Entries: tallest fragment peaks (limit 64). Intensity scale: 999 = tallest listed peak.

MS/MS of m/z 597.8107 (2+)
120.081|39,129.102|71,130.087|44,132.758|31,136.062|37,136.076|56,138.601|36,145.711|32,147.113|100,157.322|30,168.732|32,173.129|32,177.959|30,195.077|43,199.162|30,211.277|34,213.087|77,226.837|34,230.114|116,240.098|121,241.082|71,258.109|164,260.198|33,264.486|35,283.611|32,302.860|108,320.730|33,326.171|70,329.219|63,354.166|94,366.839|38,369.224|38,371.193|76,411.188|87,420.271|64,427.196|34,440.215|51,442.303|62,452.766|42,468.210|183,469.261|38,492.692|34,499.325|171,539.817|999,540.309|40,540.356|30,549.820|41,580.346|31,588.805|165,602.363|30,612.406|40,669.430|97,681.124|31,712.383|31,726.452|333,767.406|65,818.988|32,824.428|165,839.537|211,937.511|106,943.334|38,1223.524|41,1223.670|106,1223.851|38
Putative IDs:
* QELGGLGIS(ph)IK, 99%
PTMs: phosphorylation on S9; Chemical formula: C49H88N13O19P; Calculated monoisotopic mass: 1193.6057 Da; Precursor error: +1.0 ppm; Intensity explained: 52%; Bonds covered: 6 of 10; Source protein: Beta-1-syntrophin (SNTB1, Q13884); Organism: Homo sapiens; Neutral mass: 1193.607 Da; Order not shown by the fragments: Q1-E2, G5-I8
Interpreted peaks:
- 726.45: y8-H3PO4
- 839.54: y9-H3PO4
- 468.21: b5-NH3
- 499.33: y5-H3PO4
- 588.81: precursor-H2O++
- 824.43: y8
- 258.11: b2
- 240.10: b2-H2O
- 230.11: a2
- 937.51: y9
- 147.11: y1
- 669.43: y7-H3PO4
- 354.17: b3-NH3
- 411.19: b4-NH3
- 371.19: b3
- 129.10: y1-H2O
- 241.08: b2-NH3
- 767.41: y7
- 420.27: y9-H3PO4++
- 329.22: y3-H3PO4
- 442.30: y4-H3PO4
- 130.09: y1-NH3
- 612.41: y6-H3PO4
- 469.26: y9++
- 427.20: y3
- 260.20: y2

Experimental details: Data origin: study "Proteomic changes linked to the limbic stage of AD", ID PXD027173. Material from Homo sapiens was analysed. Postmortem brain regions affected in the limbic stage of Alzheimer's disease (Braak III-IV) were compared with control brains by global proteomics, acetylation stoichiometry and phosphoproteomics. The regions are total hippocampus, CA1, entorhinal cortex and perirhinal cortex. Only 7 runs are deposited here, all from Alzheimer's disease tissue, mostly phosphoproteome runs. Protein digestion was performed with trypsin. Acquisition details: instrument Q Exactive HF, fragmentation HCD.